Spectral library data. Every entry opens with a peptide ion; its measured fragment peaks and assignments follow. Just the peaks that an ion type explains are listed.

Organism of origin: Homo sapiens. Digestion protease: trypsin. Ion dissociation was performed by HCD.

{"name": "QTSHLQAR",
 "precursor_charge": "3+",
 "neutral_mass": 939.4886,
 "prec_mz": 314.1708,
 "mass": [101.072, 110.072, 112.088, 158.093, 175.119, 197.104, 212.103, 213.087, 218.601, 223.156, 225.098, 229.130, 235.640, 242.150, 244.153, 246.157, 251.151, 299.135, 304.169, 308.167, 326.146, 338.182, 347.685, 356.198, 357.188, 374.215, 398.208, 406.723, 436.194, 437.179, 470.273, 487.299, 549.279, 550.262, 567.289, 624.359],
 "RelativeIntensity": [13.1, 61.1, 3.4, 9.2, 29.8, 11.3, 6.1, 7.7, 11.4, 4.4, 41.1, 6.5, 3.9, 3.6, 7.0, 50.7, 4.5, 4.5, 7.5, 30.4, 4.3, 5.0, 14.7, 44.0, 33.9, 82.9, 3.7, 14.1, 25.5, 28.6, 11.4, 100.0, 3.5, 9.1, 10.9, 11.1],
 "assignment": ["a1", "imm. H", "imm. R-NH3", "y1-NH3", "y1", "SH-CO internal", "b2-H2O", "b2-NH3", "b4-H2O++", "HL-CO internal", "SH internal", "y2-NH3", "y4-NH3++", "LQ internal", "y4++", "y2", "HL internal", "b3-H2O", "y5-NH3++", "parent-H2O+++", "TSH internal", "SHL internal", "y6-NH3++", "y6++", "y3-NH3", "y3", "y7-NH3++", "y7++", "b4-H2O", "b4-NH3", "y4-NH3", "y4", "b5-H2O", "b5-NH3", "b5", "y5"]}
Probability correct: 0.99

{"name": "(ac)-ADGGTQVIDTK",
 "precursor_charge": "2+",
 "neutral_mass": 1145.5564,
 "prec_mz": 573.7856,
 "mass": [101.071, 129.102, 130.086, 147.112, 201.087, 211.071, 229.081, 230.113, 248.160, 286.102, 325.115, 329.183, 343.126, 363.187, 426.159, 444.172, 476.270, 508.254, 554.217, 685.393, 686.374, 703.400, 804.444, 861.467, 900.477, 918.486, 1015.505, 1033.514],
 "RelativeIntensity": [13.1, 24.4, 10.5, 20.7, 37.5, 20.8, 37.4, 6.6, 49.6, 13.0, 10.5, 5.2, 11.6, 44.5, 11.7, 7.3, 34.6, 5.6, 9.3, 6.2, 13.5, 26.0, 23.0, 23.7, 24.4, 100.0, 9.4, 48.1],
 "assignment": ["imm. Q", "y1-H2O", "y1-NH3", "y1", "a2", "b2-H2O", "b2", "TQ internal", "y2", "b3", "b4-H2O", "TQV internal", "b4", "y3", "b5-H2O", "b5", "y4", "y10-H2O++", "b6-H2O", "y6-H2O", "y6-NH3", "y6", "y7", "y8", "y9-H2O", "y9", "y10-H2O", "y10"]}
Probability correct: 0.99

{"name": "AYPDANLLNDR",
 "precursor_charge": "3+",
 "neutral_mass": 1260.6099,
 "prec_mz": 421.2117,
 "mass": [136.076, 158.093, 175.120, 185.093, 186.087, 199.182, 200.140, 207.114, 213.088, 227.176, 228.136, 230.078, 235.109, 273.120, 284.126, 290.147, 299.173, 301.116, 387.164, 398.169, 404.191, 500.251, 511.254, 517.276, 604.277, 615.247, 630.361, 632.272, 727.376, 728.329, 744.404, 798.416, 815.442, 913.442, 930.469],
 "RelativeIntensity": [100.0, 6.2, 64.0, 13.1, 3.2, 6.8, 2.1, 92.0, 35.8, 2.1, 3.2, 3.3, 9.8, 6.0, 18.3, 7.7, 4.3, 2.2, 19.6, 26.5, 88.9, 5.1, 14.0, 65.6, 2.1, 2.6, 17.6, 4.4, 4.2, 2.4, 11.4, 5.1, 21.4, 6.6, 18.8],
 "assignment": ["imm. Y", "y1-NH3", "y1", "PD-CO internal", "AN internal", "LL-CO internal", "NL-CO internal", "a2", "PD internal", "LL internal", "NL internal", "ND internal", "b2", "y2-NH3", "PDA internal", "y2", "ANL internal", "DAN internal", "y3-NH3", "PDAN internal", "y3", "y4-NH3", "PDANL internal", "y4", "a6", "b6-NH3", "y5", "b6", "y6-NH3", "b7-NH3", "y6", "y7-NH3", "y7", "y8-NH3", "y8"]}
Probability correct: 0.99